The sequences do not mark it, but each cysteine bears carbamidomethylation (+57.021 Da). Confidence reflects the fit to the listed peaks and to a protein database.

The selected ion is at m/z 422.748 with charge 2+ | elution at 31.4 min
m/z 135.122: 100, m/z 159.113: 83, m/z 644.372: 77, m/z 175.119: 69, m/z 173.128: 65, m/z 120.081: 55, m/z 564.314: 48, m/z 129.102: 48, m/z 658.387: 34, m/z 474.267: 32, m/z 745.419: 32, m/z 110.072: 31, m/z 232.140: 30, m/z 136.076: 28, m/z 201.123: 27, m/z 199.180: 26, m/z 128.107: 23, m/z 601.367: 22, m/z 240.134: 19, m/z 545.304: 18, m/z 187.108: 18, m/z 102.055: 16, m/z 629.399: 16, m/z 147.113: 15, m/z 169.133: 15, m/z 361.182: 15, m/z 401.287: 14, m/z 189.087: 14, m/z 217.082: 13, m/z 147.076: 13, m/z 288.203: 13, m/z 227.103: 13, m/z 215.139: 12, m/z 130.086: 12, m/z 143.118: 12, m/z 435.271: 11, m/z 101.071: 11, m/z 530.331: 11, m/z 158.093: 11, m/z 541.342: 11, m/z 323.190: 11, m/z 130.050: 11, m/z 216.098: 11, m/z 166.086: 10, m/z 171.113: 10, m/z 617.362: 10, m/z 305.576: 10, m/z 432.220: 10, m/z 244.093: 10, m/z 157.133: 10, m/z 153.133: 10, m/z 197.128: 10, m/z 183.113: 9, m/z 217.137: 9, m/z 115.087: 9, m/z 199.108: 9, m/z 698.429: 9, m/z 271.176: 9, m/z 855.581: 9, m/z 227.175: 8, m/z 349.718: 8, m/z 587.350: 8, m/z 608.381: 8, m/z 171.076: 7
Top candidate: VTGLIEGR [secure, 99%]
Mods: none
Elemental formula: C36H65N11O12
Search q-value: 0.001
Organism: Mus musculus
Neutral mass: 843.481 Da
Termini: one end was not made by the enzyme
Order not shown by the fragments: none
Peaks accounted for: 175.119 is y1 +R | 232.140 is y2 +G | 361.182 is y3 +E | 474.267 is y4 +I | 587.350 is y5 +L | 644.372 is y6 +G | 745.419 is y7 +T | 201.123 is b2 +VT | 158.093 is y1-NH3 | 183.113 is b2-H2O | 240.134 is b3-H2O | 173.128 is a2 | 102.055 is imm. E

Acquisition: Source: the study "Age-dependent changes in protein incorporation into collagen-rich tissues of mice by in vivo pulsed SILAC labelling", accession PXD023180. Species sampled: Mus musculus. Bone/cartilage: DTT/IAA, 4 M GuHCl, trypsin; plasma and cryomilled skin: urea/SDS extraction, methanol/chloroform precipitation, trypsin; C18 SPE. Nano-LC (50 cm EASY-Spray, 60 min gradient) on Orbitrap Fusion Lumos or Q Exactive HF. Protease: trypsin. MS/MS fragmentation: HCD.